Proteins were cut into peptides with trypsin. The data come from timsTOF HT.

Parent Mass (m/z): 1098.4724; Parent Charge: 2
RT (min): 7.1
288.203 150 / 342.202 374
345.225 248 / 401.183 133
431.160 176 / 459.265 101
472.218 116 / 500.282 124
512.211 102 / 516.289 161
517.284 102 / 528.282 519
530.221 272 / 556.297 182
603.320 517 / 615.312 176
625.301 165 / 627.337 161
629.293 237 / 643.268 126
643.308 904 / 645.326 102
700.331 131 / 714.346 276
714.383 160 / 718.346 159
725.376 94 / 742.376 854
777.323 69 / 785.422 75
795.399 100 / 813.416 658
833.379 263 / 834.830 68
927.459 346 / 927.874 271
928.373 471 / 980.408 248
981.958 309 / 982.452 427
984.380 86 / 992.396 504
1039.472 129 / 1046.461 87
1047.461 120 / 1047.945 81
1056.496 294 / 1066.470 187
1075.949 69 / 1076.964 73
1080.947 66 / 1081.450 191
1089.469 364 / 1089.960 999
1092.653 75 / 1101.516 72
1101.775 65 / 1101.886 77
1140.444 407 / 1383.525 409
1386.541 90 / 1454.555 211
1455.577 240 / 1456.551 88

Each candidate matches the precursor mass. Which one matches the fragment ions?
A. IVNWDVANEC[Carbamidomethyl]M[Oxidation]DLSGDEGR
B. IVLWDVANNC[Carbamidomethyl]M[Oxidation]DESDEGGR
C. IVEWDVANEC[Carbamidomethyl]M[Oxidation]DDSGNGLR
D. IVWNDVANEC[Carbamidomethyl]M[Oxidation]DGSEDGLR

C (IVEWDVANEC[Carbamidomethyl]M[Oxidation]DDSGNGLR).

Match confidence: secure, 99%
Assigned peaks:
- 288.203: y2
- 342.202: b3
- 345.225: y3
- 401.183: internal WDV
- 431.160: internal EWD
- 459.265: y4
- 472.218: internal WDVA
- 516.289: y5
- 528.282: b4
- 530.221: internal VEWD
- 603.320: y6
- 615.312: a5
- 625.301: b5-H2O
- 643.308: b5
- 700.331: y7-H2O
- 714.383: a6
- 718.346: y7
- 742.376: b6
- 777.323: y14^2+
- 785.422: a7
- 795.399: b7-H2O
- 813.416: b7
- 833.379: y8
- 834.830: y15^2+
- 927.459: b8
- 927.874: y16^2+
- 928.373: y16^2+ isotope
- 980.408: y9
- 992.396: y17^2+
- 1039.472: b9-NH3
- 1056.496: b9
- 1066.470: precursor-CH4SO^2+
- 1089.469: precursor-H2O^2+
- 1089.960: precursor-NH3^2+
- 1140.444: y10
- 1383.525: y12
- 1454.555: y13